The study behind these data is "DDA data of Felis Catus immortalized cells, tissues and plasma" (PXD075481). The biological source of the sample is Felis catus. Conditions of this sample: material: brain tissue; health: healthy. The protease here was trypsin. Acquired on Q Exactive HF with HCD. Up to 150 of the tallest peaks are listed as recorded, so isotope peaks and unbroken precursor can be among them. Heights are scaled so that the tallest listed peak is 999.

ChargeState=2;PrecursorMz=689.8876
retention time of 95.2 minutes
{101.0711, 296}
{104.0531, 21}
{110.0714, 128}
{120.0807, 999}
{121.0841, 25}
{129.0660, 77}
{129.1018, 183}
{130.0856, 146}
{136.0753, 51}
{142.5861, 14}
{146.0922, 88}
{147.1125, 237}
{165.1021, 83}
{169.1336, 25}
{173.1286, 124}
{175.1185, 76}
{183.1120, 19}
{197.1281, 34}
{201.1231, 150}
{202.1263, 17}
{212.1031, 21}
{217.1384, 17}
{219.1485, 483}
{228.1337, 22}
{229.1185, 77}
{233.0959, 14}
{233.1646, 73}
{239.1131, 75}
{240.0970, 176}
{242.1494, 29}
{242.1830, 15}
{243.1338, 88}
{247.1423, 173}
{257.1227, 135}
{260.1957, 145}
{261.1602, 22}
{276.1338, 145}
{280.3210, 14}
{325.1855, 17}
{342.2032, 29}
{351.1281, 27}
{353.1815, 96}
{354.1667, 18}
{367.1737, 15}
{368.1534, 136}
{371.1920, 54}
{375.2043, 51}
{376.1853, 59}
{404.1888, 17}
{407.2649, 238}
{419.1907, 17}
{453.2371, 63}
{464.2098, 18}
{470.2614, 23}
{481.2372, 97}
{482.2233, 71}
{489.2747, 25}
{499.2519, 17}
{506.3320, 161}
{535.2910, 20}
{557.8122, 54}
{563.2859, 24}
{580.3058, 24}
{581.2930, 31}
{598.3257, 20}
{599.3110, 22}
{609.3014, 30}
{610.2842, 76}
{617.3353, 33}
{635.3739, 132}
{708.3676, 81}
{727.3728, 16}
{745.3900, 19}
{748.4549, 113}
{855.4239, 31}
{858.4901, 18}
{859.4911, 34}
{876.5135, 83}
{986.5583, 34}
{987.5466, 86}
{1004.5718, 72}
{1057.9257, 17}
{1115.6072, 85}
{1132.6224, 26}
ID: VFQQQLEVFLK - 99%
Molecular formula: C66H103N15O17
Calculated monoisotopic mass: 1377.7656 Da
Mass error: -3.6 ppm
Matched intensity: 71%
Bond coverage: 9 of 10
Taxon: Felis catus
Measured neutral mass: 1377.761 Da
Residues the ladder does not order: V1-F2
Fragment ions: Q immonium (101.07), F immonium (120.08), F immonium isotope (121.08), y1-H2O (129.10), y1-NH3 (130.09), y1 (147.11), EV-CO internal (201.12), EV-CO internal isotope (202.13), a2 (219.15), EV internal (229.12), FL-CO internal (233.16), QL internal (242.15), y2-H2O (242.18), LE internal (243.13), b2 (247.14), QQ internal (257.12), y2 (260.20), FL internal (261.16), FQ internal (276.13), LEV internal (342.20), QLE-H2O internal (353.18), QLE internal (371.19), b3 (375.20), EVF internal (376.19), FQQ internal (404.19), y3 (407.26), QLEV internal (470.26), QQLE internal (499.25), y4 (506.33), y9-H2O 2+ (557.81), y5 (635.37), b6-NH3 (727.37), y6 (748.45), b7-H2O (855.42), y7-NH3 (859.49), y7 (876.51), y8-H2O (986.56), y8-NH3 (987.55), y8 (1004.57), y9-NH3 (1115.61), y9 (1132.62)